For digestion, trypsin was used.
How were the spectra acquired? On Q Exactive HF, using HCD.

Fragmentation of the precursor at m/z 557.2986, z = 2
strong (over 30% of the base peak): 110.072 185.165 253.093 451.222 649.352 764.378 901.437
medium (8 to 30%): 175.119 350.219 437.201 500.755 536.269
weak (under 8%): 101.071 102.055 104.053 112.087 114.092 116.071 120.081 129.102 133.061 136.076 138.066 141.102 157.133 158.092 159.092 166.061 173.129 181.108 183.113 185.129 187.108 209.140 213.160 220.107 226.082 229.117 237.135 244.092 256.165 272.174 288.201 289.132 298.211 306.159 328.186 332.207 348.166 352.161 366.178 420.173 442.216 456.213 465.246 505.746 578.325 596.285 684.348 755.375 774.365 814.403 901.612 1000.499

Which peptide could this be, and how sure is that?
LVHDLVMMR - very strong, 99%

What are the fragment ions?
104.053 = imm. M, 110.072 = imm. H, 112.087 = imm. R-NH3, 158.092 = y(1)-NH3, 175.119 = y(1), 185.165 = a(2), 209.140 = int. VH-CO, 213.160 = b(2), 229.117 = int. DL, 237.135 = int. VH, 253.093 = int. HD, 289.132 = y(2)-NH3, 306.159 = y(2), 328.186 = int. DLV, 332.207 = b(3)-H2O, 350.219 = b(3), 352.161 = int. VHD, 366.178 = int. HDL, 420.173 = y(3)-NH3, 437.201 = y(3), 442.216 = y(7)-H2O++, 451.222 = y(7)++, 465.246 = b(4), 500.755 = y(8)++, 536.269 = y(4), 578.325 = b(5), 649.352 = y(5), 764.378 = y(6), 901.437 = y(7), 1000.499 = y(8)

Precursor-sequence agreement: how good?
Calc. m/z 557.2990, error -0.7 ppm.